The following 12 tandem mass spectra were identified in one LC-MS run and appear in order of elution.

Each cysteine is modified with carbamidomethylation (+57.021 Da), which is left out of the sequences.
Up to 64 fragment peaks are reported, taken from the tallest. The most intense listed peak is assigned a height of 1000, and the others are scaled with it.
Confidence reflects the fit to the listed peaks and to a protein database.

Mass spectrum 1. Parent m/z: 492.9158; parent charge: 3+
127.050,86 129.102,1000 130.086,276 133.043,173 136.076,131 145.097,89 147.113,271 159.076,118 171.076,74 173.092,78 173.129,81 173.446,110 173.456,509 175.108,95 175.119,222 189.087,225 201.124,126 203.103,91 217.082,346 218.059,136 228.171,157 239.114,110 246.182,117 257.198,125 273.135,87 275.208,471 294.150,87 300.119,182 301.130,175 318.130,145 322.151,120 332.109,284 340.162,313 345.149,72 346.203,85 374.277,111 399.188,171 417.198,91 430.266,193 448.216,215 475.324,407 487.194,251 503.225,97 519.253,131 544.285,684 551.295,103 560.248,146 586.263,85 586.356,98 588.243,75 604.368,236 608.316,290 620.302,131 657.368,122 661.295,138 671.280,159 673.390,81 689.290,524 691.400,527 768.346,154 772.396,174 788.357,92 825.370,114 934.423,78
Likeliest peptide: ATELKNAETASGER (90%)
Mods: none; Chemical formula: C59H101N19O25; Protein's organism: Fusobacterium nucleatum; Order not shown by the fragments: A1-T2, E3-K5, N6-E8, S11-E13
Assignments: 145.097 (a2) | 173.092 (b2) | 175.119 (y1) | 448.216 (y4) | 519.253 (y5) | 620.302 (y6) | 934.423 (y9)
Likely co-fragmented peptide: TTHYGEVSETVKK, 3+, precursor 493.59. Ions: 147.113 (y1) | 203.103 (b2) | 275.208 (y2) | 340.162 (b3) | 374.277 (y3) | 475.324 (y4) | 503.225 (b4) | 560.248 (b5) | 604.368 (y5) | 689.290 (b6) | 691.400 (y6) | 788.357 (b7)

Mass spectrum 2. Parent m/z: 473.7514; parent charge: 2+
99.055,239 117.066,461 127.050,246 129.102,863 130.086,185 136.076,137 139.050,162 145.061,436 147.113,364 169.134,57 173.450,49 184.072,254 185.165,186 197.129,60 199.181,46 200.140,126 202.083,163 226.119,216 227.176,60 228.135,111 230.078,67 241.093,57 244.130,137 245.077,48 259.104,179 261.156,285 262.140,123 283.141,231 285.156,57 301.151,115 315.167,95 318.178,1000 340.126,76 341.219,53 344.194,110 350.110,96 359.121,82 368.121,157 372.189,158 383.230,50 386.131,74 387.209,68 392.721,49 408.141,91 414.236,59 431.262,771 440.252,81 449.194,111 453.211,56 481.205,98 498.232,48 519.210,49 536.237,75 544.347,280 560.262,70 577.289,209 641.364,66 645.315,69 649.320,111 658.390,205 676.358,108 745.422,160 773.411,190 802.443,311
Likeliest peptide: GSGSNLLGNK (99%)
Mods: none; Chemical formula: C38H67N13O15; Protein's organism: Fusobacterium nucleatum; Order not shown by the fragments: G1-S2
Assignments: 117.066 (a2) | 127.050 (b2-H2O) | 129.102 (y1-H2O) | 130.086 (y1-NH3) | 145.061 (b2) | 147.113 (y1) | 184.072 (b3-H2O) | 199.181 (int(LL-CO)) | 200.140 (int(NL-CO)) | 202.083 (b3) | 227.176 (int(LL)) | 228.135 (int(NL)) | 241.093 (int(GSN-H2O)) | 244.130 (y2-NH3) | 259.104 (int(GSN)) | 261.156 (y2) | 285.156 (int(LGN)) | 301.151 (y3-NH3) | 315.167 (int(SNL)) | 318.178 (y3) | 341.219 (int(NLL)) | 372.189 (int(GSNL)) | 386.131 (b5-NH3) | 392.721 (y8-H2O++) | 414.236 (y4-NH3) | 431.262 (y4) | 498.232 (b6-H2O) | 544.347 (y5) | 641.364 (y6-NH3) | 658.390 (y6) | 745.422 (y7) | 802.443 (y8)
Likely co-fragmented peptide: KYEDLPVNCRK, 3+, precursor 474.58. Ions: 536.237 (b4) | 577.289 (y4) | 649.320 (b5) | 676.358 (y5) | 773.411 (y6)

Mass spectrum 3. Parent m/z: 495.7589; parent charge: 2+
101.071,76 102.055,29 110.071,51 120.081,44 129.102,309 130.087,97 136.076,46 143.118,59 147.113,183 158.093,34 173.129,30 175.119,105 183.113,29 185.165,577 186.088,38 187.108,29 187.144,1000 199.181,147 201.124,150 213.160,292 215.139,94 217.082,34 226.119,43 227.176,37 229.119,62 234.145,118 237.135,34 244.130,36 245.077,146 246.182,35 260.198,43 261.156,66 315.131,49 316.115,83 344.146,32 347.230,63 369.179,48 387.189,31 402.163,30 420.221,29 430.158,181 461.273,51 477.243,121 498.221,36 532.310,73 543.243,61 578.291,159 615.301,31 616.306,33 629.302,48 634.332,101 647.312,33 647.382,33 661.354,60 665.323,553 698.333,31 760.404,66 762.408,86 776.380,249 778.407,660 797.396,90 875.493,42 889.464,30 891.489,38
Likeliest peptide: TLDEANISK (99%)
Mods: none; Chemical formula: C41H71N11O17; Protein's organism: Fusobacterium nucleatum; Order not shown by the fragments: none
Assignments: 102.055 (imm(E)) | 129.102 (y1-H2O) | 130.087 (y1-NH3) | 147.113 (y1) | 187.144 (a2) | 215.139 (b2) | 234.145 (y2) | 315.131 (int(EAN)) | 316.115 (int(DEA)) | 347.230 (y3) | 430.158 (int(DEAN)) | 461.273 (y4) | 532.310 (y5) | 661.354 (y6) | 776.380 (y7) | 889.464 (y8)

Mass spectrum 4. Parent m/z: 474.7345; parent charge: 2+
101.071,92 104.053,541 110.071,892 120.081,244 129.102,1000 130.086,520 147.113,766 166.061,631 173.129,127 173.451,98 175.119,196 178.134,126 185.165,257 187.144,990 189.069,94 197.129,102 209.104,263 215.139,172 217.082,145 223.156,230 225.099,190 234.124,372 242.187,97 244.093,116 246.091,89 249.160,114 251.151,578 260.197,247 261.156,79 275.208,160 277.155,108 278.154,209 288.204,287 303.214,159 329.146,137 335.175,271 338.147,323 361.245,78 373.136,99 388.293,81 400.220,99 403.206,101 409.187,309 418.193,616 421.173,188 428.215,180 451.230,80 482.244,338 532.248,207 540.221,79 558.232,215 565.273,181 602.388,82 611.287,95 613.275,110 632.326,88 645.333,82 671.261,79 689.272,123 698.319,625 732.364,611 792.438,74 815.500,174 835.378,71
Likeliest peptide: IHSEFGMK (99%)
Mods: none; Chemical formula: C42H65N11O12S; Protein's organism: Fusobacterium nucleatum; Order not shown by the fragments: none
Assignments: 104.053 (imm(M)) | 110.071 (imm(H)) | 120.081 (imm(F)) | 129.102 (y1-H2O) | 130.086 (y1-NH3) | 147.113 (y1) | 223.156 (a2) | 251.151 (b2) | 278.154 (y2) | 335.175 (y3) | 409.187 (y7-H2O++) | 418.193 (y7++) | 421.173 (int(SEFG)) | 482.244 (y4) | 611.287 (y5) | 698.319 (y6) | 835.378 (y7)
Likely co-fragmented peptide: AHEINPENEEIK, 3+, precursor 474.90. Ions: 209.104 (b2) | 260.197 (y2) | 338.147 (b3) | 451.230 (b4) | 565.273 (b5) | 632.326 (y5)

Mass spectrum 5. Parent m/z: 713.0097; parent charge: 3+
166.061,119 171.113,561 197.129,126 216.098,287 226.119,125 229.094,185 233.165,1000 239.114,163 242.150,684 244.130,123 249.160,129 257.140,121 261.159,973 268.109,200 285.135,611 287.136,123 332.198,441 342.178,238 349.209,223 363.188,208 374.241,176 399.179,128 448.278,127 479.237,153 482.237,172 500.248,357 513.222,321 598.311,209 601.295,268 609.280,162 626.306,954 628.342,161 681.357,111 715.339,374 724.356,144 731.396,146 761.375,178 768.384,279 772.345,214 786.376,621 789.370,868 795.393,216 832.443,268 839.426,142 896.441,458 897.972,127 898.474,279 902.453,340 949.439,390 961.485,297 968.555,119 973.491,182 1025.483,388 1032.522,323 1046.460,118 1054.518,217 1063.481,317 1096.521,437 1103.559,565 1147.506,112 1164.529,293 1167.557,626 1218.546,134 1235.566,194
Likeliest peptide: FHNNLYLATNYANTHTDK (99%)
Mods: none; Chemical formula: C95H137N27O30; Protein's organism: Fusobacterium nucleatum; Order not shown by the fragments: F1-H2, T16-K18
Assignments: 244.130 (y2-H2O) | 257.140 (a2) | 285.135 (b2) | 287.136 (int(ATN)) | 342.178 (int(NNL)) | 363.188 (y3) | 399.179 (b3) | 479.237 (int(HNNL)) | 482.237 (y4-H2O) | 500.248 (y4) | 513.222 (b4) | 598.311 (a5) | 601.295 (y5) | 609.280 (b5-NH3) | 626.306 (b5) | 715.339 (y6) | 761.375 (a6) | 772.345 (b6-NH3) | 786.376 (y7) | 789.370 (b6) | 902.453 (b7) | 949.439 (y8) | 973.491 (b8) | 1046.460 (y9-NH3) | 1063.481 (y9) | 1147.506 (y10-NH3) | 1164.529 (y10) | 1218.546 (y11-NH3) | 1235.566 (y11)

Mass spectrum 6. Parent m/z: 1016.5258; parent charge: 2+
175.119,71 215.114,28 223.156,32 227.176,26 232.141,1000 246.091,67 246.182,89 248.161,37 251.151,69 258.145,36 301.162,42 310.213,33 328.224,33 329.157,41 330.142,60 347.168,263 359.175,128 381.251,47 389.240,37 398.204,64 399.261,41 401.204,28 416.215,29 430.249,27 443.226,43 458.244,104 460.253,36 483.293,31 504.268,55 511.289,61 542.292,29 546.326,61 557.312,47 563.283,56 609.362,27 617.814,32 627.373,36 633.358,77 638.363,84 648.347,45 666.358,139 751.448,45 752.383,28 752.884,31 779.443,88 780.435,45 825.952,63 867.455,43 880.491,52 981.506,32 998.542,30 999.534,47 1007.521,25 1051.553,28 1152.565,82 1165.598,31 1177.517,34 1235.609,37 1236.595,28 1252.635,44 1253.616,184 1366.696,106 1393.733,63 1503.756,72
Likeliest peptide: SGLGTLHLTGNNSFSGGSVVK (99%)
Mods: none; Chemical formula: C87H142N26O30; Protein's organism: Fusobacterium nucleatum; Order not shown by the fragments: S1-L3, G4-T5, G10-N11, G16-V19, V20-K21
Assignments: 246.182 (y2) | 258.145 (b3) | 328.224 (y3-NH3) | 398.204 (b5-H2O) | 416.215 (b5) | 460.253 (b10-H2O++) | 511.289 (b6-H2O) | 546.326 (y6) | 617.814 (b13-H2O++) | 633.358 (y7) | 638.363 (a7) | 648.347 (b7-H2O) | 666.358 (b7) | 751.448 (a8) | 752.383 (y15++) | 752.884 (y15++ isotope) | 779.443 (b8) | 867.455 (y9) | 880.491 (b9) | 981.506 (y10) | 1007.521 (precursor-H2O++) | 1051.553 (b11) | 1152.565 (y12) | 1165.598 (b12) | 1235.609 (b13-NH3) | 1236.595 (y13-NH3) | 1252.635 (b13) | 1253.616 (y13) | 1366.696 (y14) | 1503.756 (y15)

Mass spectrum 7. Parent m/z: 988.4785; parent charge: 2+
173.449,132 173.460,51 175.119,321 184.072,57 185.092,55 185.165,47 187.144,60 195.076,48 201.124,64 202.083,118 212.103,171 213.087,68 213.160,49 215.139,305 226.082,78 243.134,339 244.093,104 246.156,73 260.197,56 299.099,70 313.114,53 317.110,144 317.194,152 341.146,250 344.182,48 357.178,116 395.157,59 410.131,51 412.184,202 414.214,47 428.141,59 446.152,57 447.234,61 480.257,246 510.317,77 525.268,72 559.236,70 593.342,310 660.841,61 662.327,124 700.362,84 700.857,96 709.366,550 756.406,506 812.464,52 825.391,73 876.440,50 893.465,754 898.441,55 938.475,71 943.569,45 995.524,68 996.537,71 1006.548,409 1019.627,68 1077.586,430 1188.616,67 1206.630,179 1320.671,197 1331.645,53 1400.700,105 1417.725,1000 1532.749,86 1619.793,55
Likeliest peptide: IENSDPNEALHYLYAAR (99%)
Mods: none; Chemical formula: C87H130N24O29; Protein's organism: Fusobacterium nucleatum; Order not shown by the fragments: I1-E2
Assignments: 175.119 (y1) | 184.072 (int(NS-H2O)) | 185.092 (int(DP-CO)) | 202.083 (int(NS)) | 212.103 (int(PN)) | 213.087 (int(DP)) | 215.139 (a2) | 226.082 (int(EN-H2O)) | 243.134 (b2) | 244.093 (int(EN)) | 246.156 (y2) | 299.099 (int(NSD-H2O)) | 317.110 (int(NSD)) | 317.194 (y3) | 341.146 (int(PNE)) | 357.178 (b3) | 412.184 (int(PNEA)) | 414.214 (int(LHY)) | 446.152 (int(ENSD)) | 480.257 (y4) | 525.268 (int(PNEAL)) | 559.236 (b5) | 593.342 (y5) | 660.841 (y11++) | 662.327 (int(PNEALH)) | 700.362 (y12-H2O++) | 700.857 (y12-NH3++) | 709.366 (y12++) | 756.406 (y6) | 876.440 (y7-NH3) | 893.465 (y7) | 1006.548 (y8) | 1077.586 (y9) | 1188.616 (y10-H2O) | 1206.630 (y10) | 1320.671 (y11) | 1400.700 (y12-NH3) | 1417.725 (y12) | 1532.749 (y13) | 1619.793 (y14)

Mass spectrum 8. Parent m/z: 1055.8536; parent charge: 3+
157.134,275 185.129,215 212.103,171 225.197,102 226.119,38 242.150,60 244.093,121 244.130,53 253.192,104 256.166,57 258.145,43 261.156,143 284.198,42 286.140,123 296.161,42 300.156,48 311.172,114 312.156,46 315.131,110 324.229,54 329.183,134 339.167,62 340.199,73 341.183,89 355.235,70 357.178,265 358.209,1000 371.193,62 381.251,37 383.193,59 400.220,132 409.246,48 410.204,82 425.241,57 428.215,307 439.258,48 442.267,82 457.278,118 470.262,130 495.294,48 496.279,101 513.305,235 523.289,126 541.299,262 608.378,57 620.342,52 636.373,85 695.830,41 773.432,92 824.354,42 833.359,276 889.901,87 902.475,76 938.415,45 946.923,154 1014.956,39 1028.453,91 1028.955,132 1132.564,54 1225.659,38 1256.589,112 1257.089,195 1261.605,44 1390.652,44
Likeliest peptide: AIADGIIPPTINLHETEEECDLNYVPNK (90%)
Mods: only the fixed ones; Chemical formula: C138H217N35O48S; Protein's organism: Fusobacterium nucleatum; Order not shown by the fragments: A1-I2, P8-N23, N27-K28
Assignments: 157.134 (a2) | 185.129 (b2) | 212.103 (int(PN)) | 244.093 (int(ADG)) | 244.130 (y2-NH3) | 256.166 (b3) | 261.156 (y2) | 284.198 (int(GII)) | 286.140 (int(DGI)) | 296.161 (int(PPT)) | 300.156 (int(IAD)) | 311.172 (int(VPN)) | 324.229 (int(IIP)) | 329.183 (int(TIN)) | 340.199 (y3-H2O) | 341.183 (y3-NH3) | 357.178 (int(IADG)) | 358.209 (y3) | 371.193 (b4) | 381.251 (int(GIIP)) | 400.220 (a5) | 409.246 (int(IPPT)) | 410.204 (b5-H2O) | 428.215 (b5) | 442.267 (int(TINL)) | 457.278 (y4) | 513.305 (a6) | 523.289 (b6-H2O) | 541.299 (b6) | 620.342 (y5) | 636.373 (b7-H2O) | 1256.589 (y21++) | 1257.089 (y21++ isotope)

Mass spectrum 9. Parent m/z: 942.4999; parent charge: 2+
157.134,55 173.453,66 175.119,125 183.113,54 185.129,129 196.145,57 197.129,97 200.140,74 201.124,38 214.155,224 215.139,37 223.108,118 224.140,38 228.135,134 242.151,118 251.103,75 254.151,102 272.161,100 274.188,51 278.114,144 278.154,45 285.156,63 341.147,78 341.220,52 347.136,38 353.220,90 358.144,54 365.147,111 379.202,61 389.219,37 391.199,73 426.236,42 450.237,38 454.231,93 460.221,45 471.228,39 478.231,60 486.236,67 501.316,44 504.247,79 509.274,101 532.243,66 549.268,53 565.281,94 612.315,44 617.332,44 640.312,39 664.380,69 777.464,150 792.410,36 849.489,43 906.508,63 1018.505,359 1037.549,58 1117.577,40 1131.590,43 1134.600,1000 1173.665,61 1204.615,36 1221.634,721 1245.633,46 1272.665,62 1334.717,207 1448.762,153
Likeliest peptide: QILNGLNIPENLWTMK (90%)
Mods: none; Chemical formula: C85H138N22O24S; Protein's organism: Fusobacterium nucleatum; Order not shown by the fragments: Q1-I2, L3-L6, P9-E10, N11-L12, M15-K16
Assignments: 214.155 (a2) | 224.140 (b2-H2O) | 242.151 (b2) | 278.154 (y2) | 379.202 (y3) | 509.274 (b5-NH3) | 565.281 (y4) | 792.410 (y6) | 849.489 (b8-NH3) | 1018.505 (y8) | 1131.590 (y9) | 1245.633 (y10)
Likely co-fragmented peptide: LASYNLSPMELYNIVR, 2+, precursor 941.99. Ions: 175.119 (y1) | 185.129 (b2) | 272.161 (b3) | 274.188 (y2) | 501.316 (y4) | 549.268 (b5) | 664.380 (y5) | 777.464 (y6) | 906.508 (y7) | 1037.549 (y8) | 1134.600 (y9) | 1221.634 (y10) | 1334.717 (y11) | 1448.762 (y12)

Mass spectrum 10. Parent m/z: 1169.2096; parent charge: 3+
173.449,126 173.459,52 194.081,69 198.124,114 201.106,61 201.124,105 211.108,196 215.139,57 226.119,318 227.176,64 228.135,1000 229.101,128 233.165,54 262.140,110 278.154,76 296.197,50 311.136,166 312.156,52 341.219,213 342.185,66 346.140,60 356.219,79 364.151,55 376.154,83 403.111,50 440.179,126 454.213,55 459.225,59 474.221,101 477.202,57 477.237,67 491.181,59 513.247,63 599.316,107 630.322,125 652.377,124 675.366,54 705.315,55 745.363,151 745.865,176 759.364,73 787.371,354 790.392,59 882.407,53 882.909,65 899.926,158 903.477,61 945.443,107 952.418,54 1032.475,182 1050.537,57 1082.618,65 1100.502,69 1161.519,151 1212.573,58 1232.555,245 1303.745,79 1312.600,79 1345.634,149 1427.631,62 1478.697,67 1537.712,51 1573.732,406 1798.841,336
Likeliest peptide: VQIFDTLM[Oxidation]DLDDDGIPQPMLAESWERPDDK (90%)
Mods: oxidation on M8; Chemical formula: C152H233N37O54S2; Protein's organism: Fusobacterium nucleatum; Order not shown by the fragments: V1-Q2, F4-I15, P16-Q17, P18-M19, P27-D28, D29-K30
Assignments: 198.124 (int(PQ-CO)) | 211.108 (b2-NH3) | 215.139 (int(TL)) | 226.119 (int(PQ)) | 228.135 (b2) | 229.101 (y4-NH3++) | 262.140 (y2) | 341.219 (b3) | 342.185 (int(PML)) | 346.140 (int(FDT-H2O)) | 364.151 (int(FDT)) | 376.154 (int(LM[Oxidation]D)) | 403.111 (int(DDDG)) | 454.213 (int(PQPM)) | 474.221 (y4) | 477.202 (int(DTLM[Oxidation])) | 477.237 (int(IFDT)) | 491.181 (int(M[Oxidation]DLD)) | 630.322 (y5) | 759.364 (y6) | 787.371 (y13++) | 899.926 (y15++) | 945.443 (y7) | 1032.475 (y8) | 1161.519 (y9) | 1232.555 (y10) | 1345.634 (y11) | 1573.732 (y13) | 1798.841 (y15)

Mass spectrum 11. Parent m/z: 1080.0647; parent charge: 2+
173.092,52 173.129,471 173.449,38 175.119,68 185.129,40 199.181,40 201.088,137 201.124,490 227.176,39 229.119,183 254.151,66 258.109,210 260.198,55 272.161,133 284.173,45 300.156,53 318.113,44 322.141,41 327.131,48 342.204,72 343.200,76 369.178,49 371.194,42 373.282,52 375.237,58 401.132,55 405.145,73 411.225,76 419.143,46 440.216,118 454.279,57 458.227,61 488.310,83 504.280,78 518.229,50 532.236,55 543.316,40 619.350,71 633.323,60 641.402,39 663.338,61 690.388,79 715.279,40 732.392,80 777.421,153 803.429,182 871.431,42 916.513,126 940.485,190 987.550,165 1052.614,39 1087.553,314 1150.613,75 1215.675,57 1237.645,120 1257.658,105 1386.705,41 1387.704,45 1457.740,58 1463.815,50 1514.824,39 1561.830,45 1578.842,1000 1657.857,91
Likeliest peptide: ESSDIIAEVYGSIIEVGIHK (90%)
Mods: none; Chemical formula: C96H155N23O33; Protein's organism: Fusobacterium nucleatum; Order not shown by the fragments: E1-D4, A7-V9, G11-V16, G17-I18, H19-K20
Assignments: 284.173 (y2) | 401.132 (b4-H2O) | 419.143 (b4) | 454.279 (y4) | 1052.614 (y10) | 1215.675 (y11) | 1514.824 (y14)

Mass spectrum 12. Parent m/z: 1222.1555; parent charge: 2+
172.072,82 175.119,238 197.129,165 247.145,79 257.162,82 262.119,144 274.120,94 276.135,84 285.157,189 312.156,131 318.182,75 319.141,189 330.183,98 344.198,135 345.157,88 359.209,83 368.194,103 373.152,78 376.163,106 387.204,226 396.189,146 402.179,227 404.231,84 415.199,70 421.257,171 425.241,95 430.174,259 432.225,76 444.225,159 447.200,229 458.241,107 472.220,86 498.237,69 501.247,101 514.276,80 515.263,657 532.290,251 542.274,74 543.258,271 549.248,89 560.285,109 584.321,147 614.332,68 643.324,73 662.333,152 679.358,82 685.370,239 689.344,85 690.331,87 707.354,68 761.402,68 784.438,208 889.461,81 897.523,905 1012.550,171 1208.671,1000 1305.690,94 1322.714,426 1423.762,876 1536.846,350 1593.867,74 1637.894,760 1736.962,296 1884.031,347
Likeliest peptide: AGFNGIFVTITNPVDIVTYFVR (99%)
Mods: none; Chemical formula: C116H175N27O31; Protein's organism: Fusobacterium nucleatum; Order not shown by the fragments: A1-F3, N4-G5, P13-V14, F20-V21
Assignments: 172.072 (int(NG)) | 175.119 (y1) | 197.129 (int(PV)) | 247.145 (int(FV)) | 257.162 (y2-NH3) | 262.119 (int(FN)) | 276.135 (b3) | 285.157 (int(NGI)) | 312.156 (int(PVD)) | 318.182 (int(GIF)) | 319.141 (int(GFN)) | 373.152 (b4-NH3) | 376.163 (int(GFNG)) | 404.231 (y3-NH3) | 421.257 (y3) | 425.241 (int(PVDI)) | 430.174 (b5-NH3) | 432.225 (int(FNGI)) | 447.200 (b5) | 532.290 (a6) | 542.274 (b6-H2O) | 543.258 (b6-NH3) | 560.285 (b6) | 584.321 (y4) | 679.358 (a7) | 685.370 (y5) | 689.344 (b7-H2O) | 690.331 (b7-NH3) | 707.354 (b7) | 784.438 (y6) | 889.461 (b9-H2O) | 897.523 (y7) | 1012.550 (y8) | 1208.671 (y10) | 1305.690 (y11-NH3) | 1322.714 (y11) | 1423.762 (y12) | 1536.846 (y13) | 1637.894 (y14) | 1736.962 (y15) | 1884.031 (y16)

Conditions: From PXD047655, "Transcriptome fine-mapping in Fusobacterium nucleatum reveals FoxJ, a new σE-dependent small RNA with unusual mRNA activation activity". Taxonomy: Fusobacterium nucleatum subsp. nucleatum ATCC 23726. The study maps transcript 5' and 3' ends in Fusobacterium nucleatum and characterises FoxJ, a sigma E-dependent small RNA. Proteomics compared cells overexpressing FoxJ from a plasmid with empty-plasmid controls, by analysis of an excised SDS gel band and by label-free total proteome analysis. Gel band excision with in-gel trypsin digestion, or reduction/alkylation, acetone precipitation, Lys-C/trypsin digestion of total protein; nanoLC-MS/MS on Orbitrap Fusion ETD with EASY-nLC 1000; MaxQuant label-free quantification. Proteolytic enzyme: trypsin. Instrument = Orbitrap Fusion; fragmentation = HCD.